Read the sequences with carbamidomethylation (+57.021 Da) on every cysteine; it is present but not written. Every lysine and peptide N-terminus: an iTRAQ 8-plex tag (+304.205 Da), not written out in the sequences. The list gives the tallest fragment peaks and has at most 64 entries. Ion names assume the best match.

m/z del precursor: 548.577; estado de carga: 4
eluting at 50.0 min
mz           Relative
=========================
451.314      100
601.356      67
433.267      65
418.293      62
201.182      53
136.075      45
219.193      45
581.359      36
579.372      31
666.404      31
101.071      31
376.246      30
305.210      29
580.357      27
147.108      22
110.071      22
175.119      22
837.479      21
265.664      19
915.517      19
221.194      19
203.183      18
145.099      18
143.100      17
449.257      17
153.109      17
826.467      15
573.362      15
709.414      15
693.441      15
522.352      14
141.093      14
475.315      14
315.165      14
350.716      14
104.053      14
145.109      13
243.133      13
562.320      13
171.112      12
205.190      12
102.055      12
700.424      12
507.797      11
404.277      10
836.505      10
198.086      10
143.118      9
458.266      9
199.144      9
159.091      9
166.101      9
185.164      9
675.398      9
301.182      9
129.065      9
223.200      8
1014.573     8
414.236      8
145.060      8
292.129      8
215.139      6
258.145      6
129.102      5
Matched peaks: [(258.145, "internal SAV"), (305.210, "cleaved tag"), (315.165, "internal AVGS"), (376.246, "b(1)"), (433.267, "b(2)"), (451.314, "y(1)"), (522.352, "y(2)"), (573.362, "a(4)"), (579.372, "y(3)"), (601.356, "b(4)"), (666.404, "y(4)"), (700.424, "b(5)"), (709.414, "y(12)-NH3++"), (826.467, "b(7)-H2O"), (836.505, "y(6)"), (915.517, "b(8)"), (1014.573, "b(9)")]
Top hit: AGPAVGSAVVIQ(+0.98)GLSGAK
Certainty: fair, 75%
Other candidates: AGPAVGSAVVIQGLSGAK isolated at M+1 (speculative, 15%)

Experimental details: The sample analysed here came from Prorocentrum donghaiense. Digest: trypsin. Spectra were acquired by HCD fragmentation; the instrument was Q Exactive.